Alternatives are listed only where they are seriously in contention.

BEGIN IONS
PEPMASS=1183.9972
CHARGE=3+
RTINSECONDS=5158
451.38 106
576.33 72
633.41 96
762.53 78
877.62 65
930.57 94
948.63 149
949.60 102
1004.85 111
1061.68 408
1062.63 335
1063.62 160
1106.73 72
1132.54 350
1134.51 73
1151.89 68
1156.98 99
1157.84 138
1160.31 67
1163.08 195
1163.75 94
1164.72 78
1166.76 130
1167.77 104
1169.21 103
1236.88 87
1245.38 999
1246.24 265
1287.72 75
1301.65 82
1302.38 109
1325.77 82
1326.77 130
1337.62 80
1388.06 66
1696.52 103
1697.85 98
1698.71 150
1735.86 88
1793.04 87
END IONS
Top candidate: [+304.2071]-AAESLTAIPEPASPQ[+0.9840]LLETPIHASQIQK[+304.2071]
Estimated probability: 0.35
Other candidates: [+304.2071]-AAESLTAIPEPASPQLLETPIHASQIQ[+0.9840]K[+304.2071], 0.25; [+304.2071]-AAESLTAIPEPASPQLLETPIHASQ[+0.9840]IQK[+304.2071], 0.20; anything else, 0.20
Positional isomers that this scan does not fully resolve.
Protein: Mediator of DNA damage checkpoint protein 1 (MDC1, Q14676)
Location: 1763-1790
Neutral mass: 3548.970 Da
Ions assigned for the first candidate: {"y1+": 451.38, "y9+": 1325.77, "y15++": 1004.85, "y18++": 1132.54, "y20++": 1245.38, "y21++": 1301.65, "y22++": 1337.62, "y23++": 1388.06, "b3+": 576.33, "b6+": 877.62, "b7+": 948.63, "b8+": 1061.68, "b10+": 1287.72, "b7-H2O+": 930.57, "b7+ isotope": 949.60}

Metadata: The sample analysed here came from Homo sapiens. Sample details: strain: HEK293T; material: cultured cells; extract: AHA-labelled newly synthesized proteins, streptavidin enrichment. Proteins were digested with trypsin. The fragmentation method was CID, and the measurements were made on Orbitrap Fusion Lumos. Low-resolution MS/MS; allow 0.5 m/z on fragment masses.